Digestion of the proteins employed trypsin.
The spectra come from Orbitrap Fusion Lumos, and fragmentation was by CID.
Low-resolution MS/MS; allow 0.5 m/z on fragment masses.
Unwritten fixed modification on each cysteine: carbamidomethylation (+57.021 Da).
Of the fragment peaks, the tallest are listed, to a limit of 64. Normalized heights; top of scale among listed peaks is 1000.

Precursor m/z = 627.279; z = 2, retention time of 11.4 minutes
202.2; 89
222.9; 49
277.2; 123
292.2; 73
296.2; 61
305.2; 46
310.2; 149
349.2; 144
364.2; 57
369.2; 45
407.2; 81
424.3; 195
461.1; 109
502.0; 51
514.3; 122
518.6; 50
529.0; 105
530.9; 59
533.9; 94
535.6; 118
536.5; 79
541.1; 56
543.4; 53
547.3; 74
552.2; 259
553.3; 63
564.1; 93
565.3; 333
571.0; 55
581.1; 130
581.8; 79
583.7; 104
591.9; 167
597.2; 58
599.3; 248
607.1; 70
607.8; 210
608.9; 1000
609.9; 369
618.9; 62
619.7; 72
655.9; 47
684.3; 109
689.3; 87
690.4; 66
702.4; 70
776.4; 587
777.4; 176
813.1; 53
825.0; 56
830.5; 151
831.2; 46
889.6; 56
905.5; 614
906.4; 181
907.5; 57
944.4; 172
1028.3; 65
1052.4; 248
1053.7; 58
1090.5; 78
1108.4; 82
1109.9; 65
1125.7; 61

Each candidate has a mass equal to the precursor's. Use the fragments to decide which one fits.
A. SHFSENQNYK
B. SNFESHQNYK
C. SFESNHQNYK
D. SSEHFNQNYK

B; SNFESHQNYK. Matching the b and y ions to the spectrum gives 7 for A, 14 for B, 10 for C and 9 for D.

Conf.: 99%
Ion assignments:
202.2 b2
292.2 y2-18
310.2 y2
349.2 b3
424.3 y3
461.1 b4-17
547.3 b5-18
552.2 y4
553.3 y4 isotope
565.3 b5
583.7 y9^2+
684.3 b6-18
689.3 y5
702.4 b6
776.4 y6
777.4 y6 isotope
830.5 b7
905.5 y7
906.4 y7 isotope
944.4 b8
1052.4 y8
1090.5 b9-17